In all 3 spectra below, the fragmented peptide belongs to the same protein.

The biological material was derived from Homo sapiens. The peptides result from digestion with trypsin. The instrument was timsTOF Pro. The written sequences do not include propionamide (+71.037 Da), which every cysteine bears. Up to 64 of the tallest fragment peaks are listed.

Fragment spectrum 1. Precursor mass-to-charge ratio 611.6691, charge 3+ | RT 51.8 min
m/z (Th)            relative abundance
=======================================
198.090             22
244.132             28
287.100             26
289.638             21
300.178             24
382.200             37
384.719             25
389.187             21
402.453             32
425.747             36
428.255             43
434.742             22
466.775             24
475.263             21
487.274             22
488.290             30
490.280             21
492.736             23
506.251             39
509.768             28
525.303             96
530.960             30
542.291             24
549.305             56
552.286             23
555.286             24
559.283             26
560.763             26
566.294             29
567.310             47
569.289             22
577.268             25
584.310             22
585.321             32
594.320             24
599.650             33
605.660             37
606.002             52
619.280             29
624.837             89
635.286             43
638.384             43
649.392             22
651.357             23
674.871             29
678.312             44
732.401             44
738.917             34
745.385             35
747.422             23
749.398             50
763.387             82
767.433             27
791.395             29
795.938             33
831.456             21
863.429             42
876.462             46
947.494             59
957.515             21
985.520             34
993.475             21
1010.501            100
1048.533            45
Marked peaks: [(506.251, "y4"), (635.286, "y5 +E"), (763.387, "y6 +K"), (382.200, "y6^2+"), (876.462, "y7 +I"), (947.494, "y8 +A"), (1048.533, "y9 +T"), (624.837, "y11^2+ +VT"), (795.938, "y14^2+ +DKV"), (530.960, "y14^3+"), (585.321, "b5"), (957.515, "b9"), (745.385, "y6-18"), (566.294, "y10-18^2+"), (567.310, "b5-18"), (767.433, "b7-18"), (434.742, "b8-18^2+"), (605.660, "prec-18^3+"), (606.002, "prec-17^3+")]
Possible identities:
1) ELDKVVTTAIKEETEK (confidence 0.99)

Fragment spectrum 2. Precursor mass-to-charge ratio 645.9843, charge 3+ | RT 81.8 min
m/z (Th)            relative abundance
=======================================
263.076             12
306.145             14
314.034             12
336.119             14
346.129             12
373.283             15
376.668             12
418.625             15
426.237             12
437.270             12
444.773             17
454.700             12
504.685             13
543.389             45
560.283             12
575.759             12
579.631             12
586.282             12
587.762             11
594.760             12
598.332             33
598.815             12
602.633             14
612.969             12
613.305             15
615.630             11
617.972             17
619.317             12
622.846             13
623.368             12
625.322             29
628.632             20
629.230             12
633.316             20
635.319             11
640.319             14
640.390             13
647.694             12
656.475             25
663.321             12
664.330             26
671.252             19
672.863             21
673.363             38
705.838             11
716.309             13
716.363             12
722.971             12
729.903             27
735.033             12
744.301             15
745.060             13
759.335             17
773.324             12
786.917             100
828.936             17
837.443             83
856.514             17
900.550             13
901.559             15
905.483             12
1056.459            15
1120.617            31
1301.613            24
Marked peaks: [(373.283, "y3 +LLK"), (543.389, "y5 +GL"), (656.475, "y6 +L"), (900.550, "y8 +ED"), (1120.617, "y10 +GY"), (672.863, "y12^2+ +SH"), (786.917, "y14^2+ +DI"), (837.443, "y15^2+ +T"), (828.936, "y15-17^2+"), (773.324, "b14-18^2+"), (336.119, "a3"), (640.319, "prec-17^3+")]
Possible identities:
1) DM[Oxidation]TDISHGYEDLGLLLK (confidence 0.99)

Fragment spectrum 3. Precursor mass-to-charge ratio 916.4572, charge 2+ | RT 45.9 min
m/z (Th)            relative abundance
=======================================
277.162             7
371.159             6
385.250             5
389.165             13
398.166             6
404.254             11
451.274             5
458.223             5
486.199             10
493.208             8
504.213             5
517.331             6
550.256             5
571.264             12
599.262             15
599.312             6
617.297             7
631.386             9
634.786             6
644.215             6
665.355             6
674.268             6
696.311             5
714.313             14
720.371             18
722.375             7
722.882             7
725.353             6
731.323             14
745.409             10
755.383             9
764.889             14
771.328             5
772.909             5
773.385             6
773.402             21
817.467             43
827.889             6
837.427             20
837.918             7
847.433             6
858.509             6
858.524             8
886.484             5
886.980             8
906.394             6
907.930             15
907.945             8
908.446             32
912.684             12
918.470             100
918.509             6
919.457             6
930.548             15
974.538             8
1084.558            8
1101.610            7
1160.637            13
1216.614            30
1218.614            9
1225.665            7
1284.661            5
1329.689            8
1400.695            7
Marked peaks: [(404.254, "y3 +KEK"), (517.331, "y4 +L"), (631.386, "y5 +N"), (745.409, "y6 +N"), (858.509, "y7 +I"), (1101.610, "y9 +QD"), (1216.614, "y10 +D"), (1329.689, "y11 +I"), (665.355, "y11^2+"), (722.375, "y12^2+ +N"), (772.909, "y13^2+ +T"), (837.427, "y14^2+ +E"), (389.165, "b4"), (731.323, "b7 +NID"), (1084.558, "y9-17"), (371.159, "b4-18"), (599.262, "b6-17"), (907.945, "prec-17^2+"), (458.223, "internal ETNI"), (722.882, "y12^2+ isotope")]
Possible identities:
1) SAETNIDQDINNLKEK (confidence 0.99)

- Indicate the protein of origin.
  Dystonin (DST, Q03001).